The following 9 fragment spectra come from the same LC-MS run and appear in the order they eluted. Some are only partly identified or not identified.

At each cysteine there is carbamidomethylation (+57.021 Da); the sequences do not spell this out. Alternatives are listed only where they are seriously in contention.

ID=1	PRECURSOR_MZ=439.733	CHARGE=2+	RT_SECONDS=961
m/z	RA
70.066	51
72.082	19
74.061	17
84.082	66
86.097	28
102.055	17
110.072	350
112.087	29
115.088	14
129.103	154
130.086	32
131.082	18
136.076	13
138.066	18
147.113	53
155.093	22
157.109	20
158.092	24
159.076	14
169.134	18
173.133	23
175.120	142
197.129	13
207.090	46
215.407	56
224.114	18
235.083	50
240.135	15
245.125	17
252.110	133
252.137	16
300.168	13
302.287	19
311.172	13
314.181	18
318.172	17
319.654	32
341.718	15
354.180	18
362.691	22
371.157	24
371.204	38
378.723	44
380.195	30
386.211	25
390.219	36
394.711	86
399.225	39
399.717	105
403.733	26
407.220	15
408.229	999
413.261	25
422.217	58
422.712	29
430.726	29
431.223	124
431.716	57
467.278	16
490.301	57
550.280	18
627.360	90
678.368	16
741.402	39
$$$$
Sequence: HNHTLTR
Reliability: 0.60
Lower-ranked matches: none
Measured neutral mass: 877.451 Da
Interpreted peaks: imm H 110.07, y1 175.12, b2 252.11, p-NH3++ 431.22, y5 627.36, y4 490.30, b2-NH3 235.08, y6 741.40, y6++ 371.20, imm R-NH3 112.09, p-H2O++ 430.73, imm L/I 86.10, b3-H2O 371.16, y1-NH3 158.09, y6-NH3++ 362.69, y1-H2O 157.11, y5++ 314.18, a2 224.11, imm T 74.06

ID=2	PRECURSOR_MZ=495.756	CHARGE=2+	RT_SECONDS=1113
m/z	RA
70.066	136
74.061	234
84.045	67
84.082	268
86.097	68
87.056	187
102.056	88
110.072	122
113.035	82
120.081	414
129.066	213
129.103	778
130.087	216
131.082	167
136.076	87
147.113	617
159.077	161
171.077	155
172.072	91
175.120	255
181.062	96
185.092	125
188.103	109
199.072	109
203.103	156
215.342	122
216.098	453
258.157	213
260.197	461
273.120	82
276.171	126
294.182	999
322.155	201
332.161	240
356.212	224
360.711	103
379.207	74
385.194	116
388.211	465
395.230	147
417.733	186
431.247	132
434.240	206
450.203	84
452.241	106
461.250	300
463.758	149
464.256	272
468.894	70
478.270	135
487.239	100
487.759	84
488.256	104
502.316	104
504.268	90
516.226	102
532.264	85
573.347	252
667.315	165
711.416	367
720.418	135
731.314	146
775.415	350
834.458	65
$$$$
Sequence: TNPM[Oxidation]RDLK
Reliability: 0.35
Lower-ranked matches: none
Measured neutral mass: 989.497 Da
Interpreted peaks: y1-H2O 129.10, y1 147.11, y6++ 388.21, y2 260.20, b2 216.10, y6-CH4SO 711.42, y6 775.42, imm K-NH3 84.08, a1 74.06, y6-CH4SO++ 356.21, y1-NH3 130.09, imm N 87.06, b6-CH4SO 667.32, p-CH4SO++ 463.76, b6 731.31, imm P 70.07, a2 188.10, b2-NH3 199.07, int(PM[Oxidation]RD) 516.23, p-NH3++ 487.24, y6-H2O++ 379.21, imm L/I 86.10

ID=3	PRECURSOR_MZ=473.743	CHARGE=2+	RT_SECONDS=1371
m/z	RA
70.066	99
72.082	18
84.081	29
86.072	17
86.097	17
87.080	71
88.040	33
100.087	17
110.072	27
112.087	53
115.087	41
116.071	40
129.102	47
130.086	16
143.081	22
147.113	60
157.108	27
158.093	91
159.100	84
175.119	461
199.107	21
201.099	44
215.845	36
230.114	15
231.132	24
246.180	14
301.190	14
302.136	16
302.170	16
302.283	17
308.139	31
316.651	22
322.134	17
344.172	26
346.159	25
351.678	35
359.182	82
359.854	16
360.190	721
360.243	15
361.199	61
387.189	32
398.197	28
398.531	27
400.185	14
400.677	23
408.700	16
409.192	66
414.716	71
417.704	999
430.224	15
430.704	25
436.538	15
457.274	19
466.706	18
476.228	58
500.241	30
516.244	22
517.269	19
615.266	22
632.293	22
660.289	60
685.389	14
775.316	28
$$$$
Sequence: not identified
Measured neutral mass: 945.471 Da

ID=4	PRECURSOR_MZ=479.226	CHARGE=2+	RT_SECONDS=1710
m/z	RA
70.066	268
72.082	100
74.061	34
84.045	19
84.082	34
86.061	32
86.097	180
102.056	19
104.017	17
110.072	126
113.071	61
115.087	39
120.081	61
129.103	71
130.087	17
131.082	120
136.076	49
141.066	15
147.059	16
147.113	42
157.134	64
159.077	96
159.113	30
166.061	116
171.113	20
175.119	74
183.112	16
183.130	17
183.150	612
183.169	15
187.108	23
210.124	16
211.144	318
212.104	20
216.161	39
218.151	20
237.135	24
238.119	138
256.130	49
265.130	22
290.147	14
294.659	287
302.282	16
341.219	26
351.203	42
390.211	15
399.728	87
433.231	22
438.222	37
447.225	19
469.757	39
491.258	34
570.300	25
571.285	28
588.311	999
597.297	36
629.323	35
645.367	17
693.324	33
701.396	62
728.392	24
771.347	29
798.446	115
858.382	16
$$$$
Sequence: VSMYNSTR
Reliability: 0.30
Lower-ranked matches: none
Measured neutral mass: 956.437 Da
Interpreted peaks: imm V 72.08, y1 175.12, imm Y 136.08, imm T 74.06, a2 159.11, y6 771.35, b2 187.11, y7 858.38

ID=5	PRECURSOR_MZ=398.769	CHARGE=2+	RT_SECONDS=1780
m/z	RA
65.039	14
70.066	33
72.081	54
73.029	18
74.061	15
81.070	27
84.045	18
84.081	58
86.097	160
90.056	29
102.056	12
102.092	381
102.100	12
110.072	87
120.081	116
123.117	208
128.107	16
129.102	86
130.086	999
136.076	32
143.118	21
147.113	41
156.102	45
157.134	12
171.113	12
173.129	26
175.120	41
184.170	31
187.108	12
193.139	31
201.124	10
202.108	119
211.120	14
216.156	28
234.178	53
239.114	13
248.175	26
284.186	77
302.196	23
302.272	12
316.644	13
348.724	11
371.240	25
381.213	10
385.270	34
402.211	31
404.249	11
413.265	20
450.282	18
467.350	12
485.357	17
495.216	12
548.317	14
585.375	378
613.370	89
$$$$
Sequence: no reliable match
Measured neutral mass: 795.523 Da

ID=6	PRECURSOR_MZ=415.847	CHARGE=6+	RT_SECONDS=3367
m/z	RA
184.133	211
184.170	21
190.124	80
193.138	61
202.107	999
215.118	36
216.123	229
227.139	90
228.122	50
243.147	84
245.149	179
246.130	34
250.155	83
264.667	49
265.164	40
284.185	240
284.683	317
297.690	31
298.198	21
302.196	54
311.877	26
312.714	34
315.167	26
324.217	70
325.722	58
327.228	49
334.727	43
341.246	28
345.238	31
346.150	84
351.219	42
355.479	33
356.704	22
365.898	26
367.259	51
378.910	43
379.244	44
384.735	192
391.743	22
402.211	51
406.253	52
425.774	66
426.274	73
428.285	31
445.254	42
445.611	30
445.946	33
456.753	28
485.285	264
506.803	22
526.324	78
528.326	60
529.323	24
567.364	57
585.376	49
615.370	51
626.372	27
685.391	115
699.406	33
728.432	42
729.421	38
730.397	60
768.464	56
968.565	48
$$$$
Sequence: no confident match
Measured neutral mass: 2489.038 Da

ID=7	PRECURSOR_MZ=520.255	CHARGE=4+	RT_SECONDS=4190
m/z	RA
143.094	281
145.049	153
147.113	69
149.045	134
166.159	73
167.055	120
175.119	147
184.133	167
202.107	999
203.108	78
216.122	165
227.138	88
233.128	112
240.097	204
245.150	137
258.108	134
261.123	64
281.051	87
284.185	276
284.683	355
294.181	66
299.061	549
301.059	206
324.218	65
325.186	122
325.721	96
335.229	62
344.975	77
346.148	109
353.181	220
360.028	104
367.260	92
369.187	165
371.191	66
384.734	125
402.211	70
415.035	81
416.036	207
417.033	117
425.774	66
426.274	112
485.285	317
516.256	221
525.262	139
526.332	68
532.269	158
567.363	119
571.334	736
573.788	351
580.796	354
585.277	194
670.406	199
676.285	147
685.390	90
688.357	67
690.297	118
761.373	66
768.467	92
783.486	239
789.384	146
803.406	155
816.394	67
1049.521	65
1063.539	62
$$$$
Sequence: unidentified
Measured neutral mass: 2076.991 Da

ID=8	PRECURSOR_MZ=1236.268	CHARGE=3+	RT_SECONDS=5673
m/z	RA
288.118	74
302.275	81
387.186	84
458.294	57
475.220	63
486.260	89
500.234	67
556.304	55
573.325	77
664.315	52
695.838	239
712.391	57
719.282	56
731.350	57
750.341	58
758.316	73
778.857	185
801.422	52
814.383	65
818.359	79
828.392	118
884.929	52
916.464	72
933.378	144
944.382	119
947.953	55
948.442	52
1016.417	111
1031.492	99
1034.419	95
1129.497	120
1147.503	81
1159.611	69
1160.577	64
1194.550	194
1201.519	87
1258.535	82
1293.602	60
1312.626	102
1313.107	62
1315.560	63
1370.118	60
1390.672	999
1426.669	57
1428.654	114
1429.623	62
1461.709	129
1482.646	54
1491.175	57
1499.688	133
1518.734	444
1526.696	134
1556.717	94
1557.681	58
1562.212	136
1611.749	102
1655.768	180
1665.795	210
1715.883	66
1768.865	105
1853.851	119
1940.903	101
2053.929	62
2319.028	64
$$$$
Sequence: unknown
Measured neutral mass: 3705.782 Da

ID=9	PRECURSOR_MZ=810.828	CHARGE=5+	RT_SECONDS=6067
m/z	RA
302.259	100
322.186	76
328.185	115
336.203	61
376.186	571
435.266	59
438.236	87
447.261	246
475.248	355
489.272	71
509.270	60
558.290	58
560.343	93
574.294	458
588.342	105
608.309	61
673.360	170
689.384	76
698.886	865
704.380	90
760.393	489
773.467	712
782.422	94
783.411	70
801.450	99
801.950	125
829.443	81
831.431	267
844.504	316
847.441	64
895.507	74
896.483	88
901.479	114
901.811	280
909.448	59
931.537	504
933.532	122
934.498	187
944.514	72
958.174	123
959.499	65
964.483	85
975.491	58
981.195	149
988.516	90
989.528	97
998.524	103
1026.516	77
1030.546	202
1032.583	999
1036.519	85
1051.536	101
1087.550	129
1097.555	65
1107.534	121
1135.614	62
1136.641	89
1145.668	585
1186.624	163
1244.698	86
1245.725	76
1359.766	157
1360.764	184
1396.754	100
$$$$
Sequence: VVHGLEFIPLPLHGDQLVALTHAEDVASM[Oxidation]LASVVGNER
Reliability: 0.90
Lower-ranked matches: none
Modifications: oxidation on M29 | Molecular formula: C180H289N49O55S | Measured neutral mass: 4049.104 Da
Interpreted peaks: y7 760.39, y5 574.29, b25+++ M+1 901.81, y8 831.43, b26+++ 934.50, y6 673.36, b27+++ 958.17, b25+++ 901.48, b7 782.42, b8 895.51, y9 944.51, b3 336.20
Probably co-isolated: FLDVLTSAPQLLFR, charge 2, m/z 810.46; its peaks: y2 322.19, b3 376.19, b5 588.34, b6 689.38, y6 773.47, y7 844.50, y8 931.54, y9 1032.58, y10 1145.67, y12 1359.77

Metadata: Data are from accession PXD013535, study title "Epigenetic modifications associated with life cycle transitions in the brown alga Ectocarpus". Species: Ectocarpus siliculosus. Conditions of this sample: strain: Ec32; material: histones from isolated nuclei; extract: acid-extracted histones, SDS-PAGE gel band, protease digest. Digestion was done with trypsin. Instrument: Q Exactive HF-X, HCD.